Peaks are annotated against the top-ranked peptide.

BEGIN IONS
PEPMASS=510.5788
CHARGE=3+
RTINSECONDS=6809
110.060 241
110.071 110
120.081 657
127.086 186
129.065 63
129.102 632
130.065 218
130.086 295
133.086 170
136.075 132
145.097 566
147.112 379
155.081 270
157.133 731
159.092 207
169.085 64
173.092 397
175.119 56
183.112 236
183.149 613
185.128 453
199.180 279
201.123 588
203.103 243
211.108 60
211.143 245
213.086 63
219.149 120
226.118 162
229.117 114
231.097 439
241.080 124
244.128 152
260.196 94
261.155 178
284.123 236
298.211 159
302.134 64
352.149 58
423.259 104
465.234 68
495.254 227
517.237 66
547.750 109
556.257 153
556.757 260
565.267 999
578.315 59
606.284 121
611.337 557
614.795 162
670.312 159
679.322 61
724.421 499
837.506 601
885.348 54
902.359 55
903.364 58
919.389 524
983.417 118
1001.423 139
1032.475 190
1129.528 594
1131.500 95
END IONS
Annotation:
mz,ion
147.112,y1
261.155,y2
495.254,y4
919.389,y7
1032.475,y8
1129.528,y9
565.267,y9^2
614.795,y10^2
679.322,y11^2
173.092,b2
302.134,b3
611.337,b6
129.102,y1-H2O
130.086,y1-NH3
244.128,y2-NH3
902.359,y7-NH3
556.257,y9-H2O^2
556.757,y9-NH3^2
606.284,y10-NH3^2
670.312,y11-H2O^2
155.081,b2-H2O
284.123,b3-H2O
145.097,a2
183.112,internal-LS-H2O
183.149,internal-PL-CO
201.123,internal-LS
203.103,internal-TE-CO
211.108,internal-EV-H2O
211.143,internal-PL
213.086,internal-TE-H2O
229.117,internal-EV
231.097,internal-TE
120.081,Imm-F
159.092,Imm-W
903.364,y7-NH3 isotope
Putative peptide: ATEVPLSWESFNK and a sodium ion in place of a proton (+21.982 Da), position not fixed by the fragments - fairly confident, 90%
Protein: Scinderin (Scin, Q60604) | Position in protein: 150-162 | Organism: Mus musculus

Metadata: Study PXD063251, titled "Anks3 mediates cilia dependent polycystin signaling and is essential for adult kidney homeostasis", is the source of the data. The sample was sourced from Mus musculus. Sample details: strain: Pkd1 flox/flox; Pax8rtTA; TetOCre; material: primary kidney cell culture; extract: anti-Anks3 immunoprecipitate, 75 kDa gel band. The digest was prepared with trypsin. Tandem mass spectra were obtained on Q Exactive Plus.